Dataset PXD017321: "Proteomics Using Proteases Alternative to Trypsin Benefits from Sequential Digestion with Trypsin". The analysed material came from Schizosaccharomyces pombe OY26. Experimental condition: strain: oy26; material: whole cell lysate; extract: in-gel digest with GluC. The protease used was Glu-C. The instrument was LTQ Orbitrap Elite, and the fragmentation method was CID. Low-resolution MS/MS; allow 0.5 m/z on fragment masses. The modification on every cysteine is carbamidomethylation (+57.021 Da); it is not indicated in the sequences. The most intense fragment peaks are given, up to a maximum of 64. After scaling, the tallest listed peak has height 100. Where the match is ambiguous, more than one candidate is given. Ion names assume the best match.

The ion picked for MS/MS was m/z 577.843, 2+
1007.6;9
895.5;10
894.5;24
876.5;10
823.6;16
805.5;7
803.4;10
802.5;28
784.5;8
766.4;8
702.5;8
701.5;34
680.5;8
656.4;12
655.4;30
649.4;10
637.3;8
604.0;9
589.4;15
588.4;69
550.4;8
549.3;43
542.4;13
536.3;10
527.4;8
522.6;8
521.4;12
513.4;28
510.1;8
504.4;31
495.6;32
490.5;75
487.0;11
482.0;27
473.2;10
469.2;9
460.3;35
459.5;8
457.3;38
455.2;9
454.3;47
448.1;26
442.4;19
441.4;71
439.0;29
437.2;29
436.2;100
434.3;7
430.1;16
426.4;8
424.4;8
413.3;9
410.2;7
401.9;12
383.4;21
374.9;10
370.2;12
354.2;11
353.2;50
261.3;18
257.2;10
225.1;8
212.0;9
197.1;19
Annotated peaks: b4-H2O (436.2) | y5 (588.4) | b3 (353.2) | b4 (454.3) | b5-H2O (549.3) | y4 (460.3) | y6 (701.5) | b9++ (504.4) | y7 (802.5) | b8 (894.5) | a2 (197.1) | y2 (261.3) | b7 (823.6) | y5 iso1 (589.4) | y7++ (401.9) | b3 iso1 (354.2) | y7 iso1 (803.4) | b8 iso1 (895.5) | b8-H2O (876.5) | b9 (1007.6) | b4 iso1 (455.2) | y6 iso1 (702.5) | b2 (225.1) | y7-H2O (784.5) | b7-H2O (805.5)
Shortlist:
#1 [-17.0265]-QIQTIKKALE	almost certain
Molecular formula: C52H91N13O16; Theoretical neutral mass: 1153.6707 Da; Share of listed intensity explained: 48%; Bond coverage: 8 of 9; Protein match: Probable argininosuccinate lyase (argx, P50514); Protein's organism: Schizosaccharomyces pombe; Measured neutral mass: 1153.671 Da